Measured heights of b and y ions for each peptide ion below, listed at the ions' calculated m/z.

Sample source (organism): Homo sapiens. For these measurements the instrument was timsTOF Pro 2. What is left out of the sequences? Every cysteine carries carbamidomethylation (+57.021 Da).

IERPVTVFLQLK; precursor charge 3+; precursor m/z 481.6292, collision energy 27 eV
260.197=40 (y(2)), 298.182=34 (b(5)++), 374.242=33 (y(6)++), 388.255=27 (y(3)), 399.235=26 (b(3))
501.340=32 (y(4)), 595.356=33 (b(5)), 600.877=40 (y(10)++), 648.408=100 (y(5)), 665.398=46 (y(11)++)
696.404=75 (b(6)), 747.476=16 (y(6)), 795.472=42 (b(7)), 848.524=30 (y(7)), 942.541=32 (b(8))
1044.645=21 (y(9)), 1055.625=18 (b(9)), 1183.683=26 (b(10))

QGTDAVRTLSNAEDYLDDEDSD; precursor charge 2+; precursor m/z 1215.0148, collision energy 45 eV
695.200=27 (y(6)), 808.284=100 (y(7)), 1029.532=33 (b(10)), 1086.375=95 (y(9)), 1214.612=92 (b(12))
1286.454=88 (y(11)), 1458.682=100 (b(14))

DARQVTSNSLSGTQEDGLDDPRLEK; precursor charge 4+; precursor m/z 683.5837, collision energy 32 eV
321.700=36 (y(5)++), 336.177=6 (b(6)++), 436.727=42 (y(7)++), 471.231=35 (b(4)), 480.231=52 (b(9)++)
521.780=5 (y(9)++), 536.773=34 (b(10)++), 570.299=52 (b(5)), 579.293=25 (y(10)++), 580.289=35 (b(11)++)
642.393=100 (y(5)), 643.815=24 (y(11)++), 671.347=32 (b(6)), 707.844=44 (y(12)++), 757.420=20 (y(6))
758.368=21 (y(13)++), 758.379=19 (b(7)), 786.879=37 (y(14)++), 787.874=6 (b(15)++), 830.395=71 (y(15)++)
872.422=32 (b(8)), 872.447=19 (y(7)), 886.937=36 (y(16)++), 930.440=21 (b(18)++), 930.453=27 (y(17)++)
959.454=25 (b(9)), 987.474=17 (y(18)++), 987.954=34 (b(19)++), 1030.990=35 (y(19)++), 1042.553=25 (y(9))
1072.538=12 (b(10)), 1157.580=13 (y(10)), 1159.570=14 (b(11)), 1216.592=21 (b(12)), 1286.622=16 (y(11))
1317.639=6 (b(13))

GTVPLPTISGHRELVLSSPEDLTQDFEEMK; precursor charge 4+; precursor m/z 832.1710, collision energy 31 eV
407.196=72 (y(3)), 463.700=100 (y(7)++), 536.238=36 (y(4)), 683.307=73 (y(5)), 741.327=60 (y(12)++)
784.843=85 (y(13)++), 798.334=52 (y(6)), 923.015=47 (b(18)++), 926.392=50 (y(7)), 1027.440=33 (y(8))
1093.576=45 (b(21)++), 1140.524=13 (y(9)), 1200.642=83 (b(23)++), 1255.551=6 (y(10))

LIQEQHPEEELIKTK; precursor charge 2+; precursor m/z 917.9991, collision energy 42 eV
489.340=21 (y(4)), 612.335=66 (b(5)), 731.466=100 (y(6)), 749.394=57 (b(6)), 1086.604=55 (y(9))
1104.532=11 (b(9)), 1223.663=65 (y(10)), 1346.659=50 (b(11))

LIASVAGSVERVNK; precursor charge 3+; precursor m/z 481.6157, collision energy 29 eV
227.175=32 (b(2)), 444.749=44 (y(8)++), 480.267=56 (y(9)++), 516.325=73 (y(4)), 529.801=39 (y(10)++)
573.317=55 (y(11)++), 608.836=100 (y(12)++), 645.368=66 (y(5)), 665.378=42 (y(13)++), 699.404=29 (b(8))
744.436=33 (y(6)), 831.468=21 (y(7)), 888.490=56 (y(8)), 959.527=94 (y(9)), 1058.595=37 (y(10))
1145.627=17 (y(11))

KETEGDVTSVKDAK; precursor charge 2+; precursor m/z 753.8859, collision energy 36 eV
333.177=89 (y(3)), 461.272=42 (y(4)), 488.235=68 (b(4)), 545.257=89 (b(5)), 560.340=48 (y(5))
647.372=75 (y(6)), 660.284=49 (b(6)), 748.420=86 (y(7)), 759.352=100 (b(7)), 847.488=51 (y(8))
962.515=74 (y(9)), 1148.579=87 (y(11)), 1174.595=58 (b(11)), 1249.627=57 (y(12)), 1378.670=55 (y(13))

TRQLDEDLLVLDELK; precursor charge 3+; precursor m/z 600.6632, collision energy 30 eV
260.197=39 (y(2)), 386.215=48 (b(3)), 389.239=33 (y(3)), 429.701=35 (b(7)++), 486.243=68 (b(8)++)
499.299=44 (b(4)), 504.266=100 (y(4)), 592.320=45 (b(10)++), 614.326=23 (b(5)), 617.350=97 (y(5))
716.419=65 (y(6)), 743.368=35 (b(6)), 829.503=49 (y(7)), 849.967=36 (y(14)++), 858.395=70 (b(7))
942.587=49 (y(8)), 971.479=61 (b(8)), 1057.614=25 (y(9)), 1084.563=24 (b(9)), 1183.632=17 (b(10))

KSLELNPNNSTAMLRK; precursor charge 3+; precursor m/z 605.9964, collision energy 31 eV
343.198=42 (b(6)++), 460.753=46 (y(8)++), 547.338=88 (y(4)), 549.283=71 (b(10)++), 566.301=100 (y(10)++)
571.345=35 (b(5)), 618.376=32 (y(5)), 623.322=39 (y(11)++), 635.325=46 (b(12)++), 685.388=36 (b(6))
719.423=48 (y(6)), 744.385=36 (y(13)++), 806.455=59 (y(7)), 835.438=41 (b(15)++), 844.443=48 (y(15)++)
896.484=43 (b(8)), 920.498=34 (y(8)), 1010.527=26 (b(9)), 1034.541=16 (y(9)), 1131.594=20 (y(10))

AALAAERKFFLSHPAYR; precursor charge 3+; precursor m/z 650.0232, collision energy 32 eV
256.166=29 (b(3)), 327.203=12 (b(4)), 398.240=16 (b(5)), 553.311=11 (b(10)++), 711.394=7 (y(11)++)
775.915=69 (y(12)++), 811.434=100 (y(13)++), 846.952=40 (y(14)++), 939.013=1 (y(16)++), 1550.823=8 (y(12))

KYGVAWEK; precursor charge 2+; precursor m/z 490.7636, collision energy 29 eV
276.155=44 (y(2)), 462.235=45 (y(3)), 519.293=25 (b(5)), 533.272=47 (y(4)), 632.340=22 (y(5))
689.362=50 (y(6)), 705.372=60 (b(6)), 834.414=92 (b(7)), 852.425=100 (y(7))